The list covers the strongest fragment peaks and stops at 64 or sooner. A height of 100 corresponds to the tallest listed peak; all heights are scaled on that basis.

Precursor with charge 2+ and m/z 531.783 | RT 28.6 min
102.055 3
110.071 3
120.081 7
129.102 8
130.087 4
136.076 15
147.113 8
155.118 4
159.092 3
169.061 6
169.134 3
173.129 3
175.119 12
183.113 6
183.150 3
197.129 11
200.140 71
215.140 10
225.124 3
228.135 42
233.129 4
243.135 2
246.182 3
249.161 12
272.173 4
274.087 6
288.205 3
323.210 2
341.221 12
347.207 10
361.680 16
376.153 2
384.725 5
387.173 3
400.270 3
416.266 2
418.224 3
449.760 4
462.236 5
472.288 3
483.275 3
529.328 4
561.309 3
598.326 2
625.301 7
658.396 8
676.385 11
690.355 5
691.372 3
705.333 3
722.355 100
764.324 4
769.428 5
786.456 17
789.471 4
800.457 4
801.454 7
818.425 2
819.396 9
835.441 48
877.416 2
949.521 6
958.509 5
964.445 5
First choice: NILPYDATR
P(correct): 99%
Formula: C47H75N13O15
Theoretical neutral mass: 1061.5506 Da
Share of listed intensity explained: 58%
Backbone bonds with an ion: 6 of 8
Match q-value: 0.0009
Matched peaks: imm(Y) (136.076), y1 (175.119), a2 (200.140), b2 (228.135), b3-H2O (323.210), b3 (341.221), y3 (347.207), y6 2+ (361.680), internal PYD (376.153), y7 2+ (418.224), y4 (462.236), y5 (625.301), y6-NH3 (705.333), y6 (722.355), y7 (835.441)

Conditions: Taxon: Homo sapiens. Experimental condition: strain: HEK-293T; material: cells; genotype: Flag-CDK4 overexpression; treatment: anti-Flag immunoprecipitation; time: 48 h after transfection; extract: Flag M2-agarose pull-down, SDS-PAGE. enzyme=trypsin. Fragmentation: HCD; instrument: Orbitrap Fusion Lumos.